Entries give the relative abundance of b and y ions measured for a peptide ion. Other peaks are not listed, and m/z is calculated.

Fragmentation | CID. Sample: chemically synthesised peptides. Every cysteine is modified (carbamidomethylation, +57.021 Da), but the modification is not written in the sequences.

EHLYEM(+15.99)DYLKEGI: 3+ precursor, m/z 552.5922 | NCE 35
[189.123, 27] [y2]
[267.109, 68] [b2]
[280.176, 41] [y5++]
[318.166, 68] [y3]
[361.708, 178] [y6++]
[380.193, 27] [b3]
[410.171, 315] [b6++]
[419.221, 82] [y7++]
[446.261, 534] [y4]
[467.684, 397] [b7++]
[492.739, 205] [y8++]
[543.256, 466] [b4]
[559.345, 1000] [y5]
[605.758, 274] [b9++]
[638.792, 41] [y10++]
[669.805, 82] [b10++]
[672.299, 123] [b5]
[695.334, 41] [y11++]
[722.408, 219] [y6]
[734.327, 205] [b11++]
[762.837, 712] [b12++]
[763.863, 123] [y12++]
[819.334, 96] [b6]
[837.435, 301] [y7]
[934.361, 288] [b7]
[1097.424, 55] [b8]
[1210.509, 27] [b9]

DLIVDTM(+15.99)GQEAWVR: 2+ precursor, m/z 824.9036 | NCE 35
[274.187, 200] [y2]
[342.202, 320] [b3]
[423.217, 10] [y7++]
[441.271, 180] [b4]
[460.267, 570] [y3]
[531.304, 420] [y4]
[547.258, 80] [y9++]
[556.298, 60] [b5]
[604.772, 50] [y10++]
[654.306, 580] [y11++]
[657.345, 120] [b6]
[660.346, 340] [y5]
[710.848, 480] [y12++]
[767.390, 60] [y13++]
[788.405, 140] [y6]
[804.381, 160] [b7]
[845.426, 550] [y7]
[861.402, 70] [b8]
[989.461, 180] [b9]
[992.462, 290] [y8]
[1093.510, 360] [y9]
[1118.503, 280] [b10]
[1189.541, 460] [b11]
[1208.536, 1000] [y10]
[1307.605, 450] [y11]
[1375.620, 310] [b12]
[1420.689, 20] [y12]
[1474.688, 270] [b13]

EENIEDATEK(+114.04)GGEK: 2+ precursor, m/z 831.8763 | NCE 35
[276.155, 30] [y2]
[333.177, 230] [y3]
[373.135, 130] [b3]
[390.198, 270] [y4]
[431.717, 40] [y7++]
[486.219, 130] [b4]
[524.749, 60] [y9++]
[589.270, 50] [y10++]
[615.262, 150] [b5]
[632.336, 560] [y5]
[637.281, 30] [b10++]
[645.812, 100] [y11++]
[665.792, 150] [b11++]
[694.302, 110] [b12++]
[702.834, 470] [y12++]
[730.289, 140] [b6]
[758.824, 50] [b13++]
[761.379, 320] [y6]
[767.355, 710] [y13++]
[801.326, 320] [b7]
[862.427, 450] [y7]
[902.374, 40] [b8]
[933.464, 540] [y8]
[1031.416, 120] [b9]
[1048.491, 850] [y9]
[1177.533, 1000] [y10]
[1273.554, 190] [b10]
[1290.617, 160] [y11]
[1330.576, 100] [b11]
[1387.597, 10] [b12]
[1404.660, 30] [y12]
[1516.640, 100] [b13]
[1533.703, 10] [y13]

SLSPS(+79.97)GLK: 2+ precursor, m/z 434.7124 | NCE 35
[147.113, 50] [y1]
[201.123, 430] [b2]
[242.612, 20] [y4++]
[260.197, 40] [y2]
[288.155, 130] [b3]
[317.218, 10] [y3]
[334.654, 150] [y6++]
[385.208, 470] [b4]
[391.196, 50] [y7++]
[484.217, 40] [y4]
[552.207, 10] [b5]
[581.269, 170] [y5]
[609.228, 50] [b6]
[668.302, 1000] [y6]
[722.312, 40] [b7]

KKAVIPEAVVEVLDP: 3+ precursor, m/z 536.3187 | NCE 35
[231.098, 40] [y2]
[468.797, 20] [b9++]
[518.332, 80] [b10++]
[582.853, 20] [b11++]
[632.387, 80] [b12++]
[671.361, 10] [y6]
[688.929, 170] [b13++]
[739.927, 10] [y14++]
[746.443, 1000] [b14++]

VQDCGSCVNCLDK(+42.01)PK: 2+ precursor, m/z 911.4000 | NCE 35
[343.161, 100] [b3]
[414.271, 650] [y3]
[503.192, 130] [b4]
[508.266, 20] [y8++]
[529.298, 400] [y4]
[560.213, 80] [b5]
[588.281, 20] [y9++]
[631.797, 20] [y10++]
[642.382, 350] [y5]
[647.245, 120] [b6]
[660.308, 30] [y11++]
[740.323, 320] [y12++]
[789.821, 70] [b13++]
[797.837, 1000] [y13++]
[802.413, 560] [y6]
[807.276, 170] [b7]
[838.347, 30] [b14++]
[861.866, 240] [y14++]
[916.456, 470] [y7]
[1015.524, 620] [y8]
[1020.387, 210] [b9]
[1175.555, 810] [y9]
[1180.418, 120] [b10]
[1262.587, 390] [y10]
[1293.502, 180] [b11]
[1319.608, 750] [y11]
[1408.529, 650] [b12]
[1479.639, 340] [y12]
[1578.635, 750] [b13]
[1594.666, 740] [y13]

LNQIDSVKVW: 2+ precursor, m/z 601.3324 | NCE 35
[205.097, 230] [y1]
[228.134, 120] [b2]
[304.166, 260] [y2]
[356.193, 350] [b3]
[423.740, 80] [y7++]
[432.261, 480] [y3]
[449.753, 30] [b8++]
[469.277, 330] [b4]
[487.769, 130] [y8++]
[499.287, 200] [b9++]
[531.329, 120] [y4]
[544.790, 170] [y9++]
[584.304, 310] [b5]
[618.361, 210] [y5]
[671.336, 60] [b6]
[733.388, 830] [y6]
[770.404, 360] [b7]
[846.472, 410] [y7]
[898.499, 290] [b8]
[974.531, 240] [y8]
[997.568, 1000] [b9]
[1088.573, 30] [y9]